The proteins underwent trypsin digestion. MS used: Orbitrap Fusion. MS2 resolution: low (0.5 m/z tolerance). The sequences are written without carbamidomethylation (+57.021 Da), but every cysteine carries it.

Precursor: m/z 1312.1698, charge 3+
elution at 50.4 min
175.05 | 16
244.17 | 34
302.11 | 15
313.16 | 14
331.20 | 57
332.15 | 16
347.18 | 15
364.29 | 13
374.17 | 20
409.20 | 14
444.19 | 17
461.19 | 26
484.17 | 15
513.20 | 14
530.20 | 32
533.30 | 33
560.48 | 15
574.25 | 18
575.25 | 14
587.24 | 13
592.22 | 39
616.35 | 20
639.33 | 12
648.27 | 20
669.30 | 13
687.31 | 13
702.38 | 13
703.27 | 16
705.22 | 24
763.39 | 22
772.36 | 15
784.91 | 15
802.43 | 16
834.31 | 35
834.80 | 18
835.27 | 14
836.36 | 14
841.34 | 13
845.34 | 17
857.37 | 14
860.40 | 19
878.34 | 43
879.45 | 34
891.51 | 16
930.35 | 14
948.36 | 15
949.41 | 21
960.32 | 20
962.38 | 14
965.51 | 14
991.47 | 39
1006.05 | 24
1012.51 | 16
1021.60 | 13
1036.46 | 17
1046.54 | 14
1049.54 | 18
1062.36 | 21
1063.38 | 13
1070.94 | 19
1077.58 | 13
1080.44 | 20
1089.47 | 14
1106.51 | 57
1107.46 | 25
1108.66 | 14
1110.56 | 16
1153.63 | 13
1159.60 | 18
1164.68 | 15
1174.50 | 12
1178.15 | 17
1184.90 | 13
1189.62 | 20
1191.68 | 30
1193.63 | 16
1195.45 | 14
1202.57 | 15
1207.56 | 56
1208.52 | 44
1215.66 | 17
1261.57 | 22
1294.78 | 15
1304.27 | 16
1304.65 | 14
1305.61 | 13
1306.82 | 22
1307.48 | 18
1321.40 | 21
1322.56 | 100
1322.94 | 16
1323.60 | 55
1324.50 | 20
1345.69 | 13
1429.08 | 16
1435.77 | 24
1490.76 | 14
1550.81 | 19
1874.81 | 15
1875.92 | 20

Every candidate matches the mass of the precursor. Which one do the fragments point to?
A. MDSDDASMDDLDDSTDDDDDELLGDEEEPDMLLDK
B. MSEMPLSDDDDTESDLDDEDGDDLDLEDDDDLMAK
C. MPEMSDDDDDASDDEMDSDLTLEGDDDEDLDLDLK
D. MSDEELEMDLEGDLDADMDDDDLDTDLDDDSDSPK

The peptide is MSDEELEMDLEGDLDADMDDDDLDTDLDDDSDSPK (D). Totals of matched b and y ions: 3 for A, 7 for B, 6 for C and 22 for D.

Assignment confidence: very high, 99%
Peak labels: 1322.56 -> y12 or b11, 331.20 -> y3, 1106.51 -> y10, 1207.56 -> y11, 1208.52 -> y11 13C, 878.34 -> y8, 592.22 -> b5, 991.47 -> y9, 834.31 -> b7, 244.17 -> y2, 533.30 -> y5, 1107.46 -> y10 13C, 705.22 -> b6, 1435.77 -> y13, 763.39 -> y7, 1080.44 -> b9, 648.27 -> y6, 860.40 -> y8-H2O, 1550.81 -> y14, 574.25 -> b5-H2O, 1307.48 -> b23++ or y24++, 1164.68 -> y21++, 948.36 -> y17++, 1089.47 -> y10-NH3, 965.51 -> b8, 687.31 -> b6-H2O